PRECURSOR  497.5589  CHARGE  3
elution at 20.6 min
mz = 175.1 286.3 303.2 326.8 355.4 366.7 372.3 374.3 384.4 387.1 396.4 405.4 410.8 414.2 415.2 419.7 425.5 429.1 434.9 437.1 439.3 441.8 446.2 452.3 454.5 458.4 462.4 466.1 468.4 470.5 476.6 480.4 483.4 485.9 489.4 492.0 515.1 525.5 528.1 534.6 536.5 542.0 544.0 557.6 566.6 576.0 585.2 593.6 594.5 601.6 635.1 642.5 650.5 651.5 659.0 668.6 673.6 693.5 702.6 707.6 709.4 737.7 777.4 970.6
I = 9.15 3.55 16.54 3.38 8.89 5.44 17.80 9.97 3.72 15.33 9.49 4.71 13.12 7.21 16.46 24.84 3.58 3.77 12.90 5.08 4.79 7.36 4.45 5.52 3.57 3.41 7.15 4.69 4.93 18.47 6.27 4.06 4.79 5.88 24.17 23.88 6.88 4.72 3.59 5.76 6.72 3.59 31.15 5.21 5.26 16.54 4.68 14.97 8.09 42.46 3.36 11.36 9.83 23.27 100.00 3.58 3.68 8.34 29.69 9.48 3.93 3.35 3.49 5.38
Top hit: SSDDFTEPSH(+57.02)RR
Est. probability: 0.60
Alternative assignments: SSDDFTE(+57.02)PSHRR (confidence 0.05)
Precursor neutral mass: 1489.655 Da
Marked peaks, assuming the first: {"y_1 or b_2": 175.1, "y_5++": 355.4, "b_4-H2O": 387.1, "y_6-H2O++": 410.8, "y_6++": 419.7, "y_7++": 470.5, "y_3": 525.5, "y_8++": 544.0, "y_9++": 601.6, "y_10++ or b_11++": 659.0, "y_11-H2O++": 693.5, "y_11++": 702.6, "y_5": 709.4}

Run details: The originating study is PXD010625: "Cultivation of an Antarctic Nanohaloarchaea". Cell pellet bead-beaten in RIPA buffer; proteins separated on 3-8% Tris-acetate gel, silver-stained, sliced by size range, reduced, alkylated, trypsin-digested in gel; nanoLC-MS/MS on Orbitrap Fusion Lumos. Experimental condition: run type: fraction series; organism: Candidatus Nanohaloarchaeum antarcticus with Halorubrum lacusprofundi (enrichment co-culture); material: cells (whole cell protein extract); extract: SDS-PAGE gel slice, in-gel trypsin digest; fraction: gel slice 52-95 kDa. The proteins were cleaved with trypsin. Measured on Orbitrap Fusion Lumos. Fragments were measured at unit resolution, so match them within 0.5 m/z.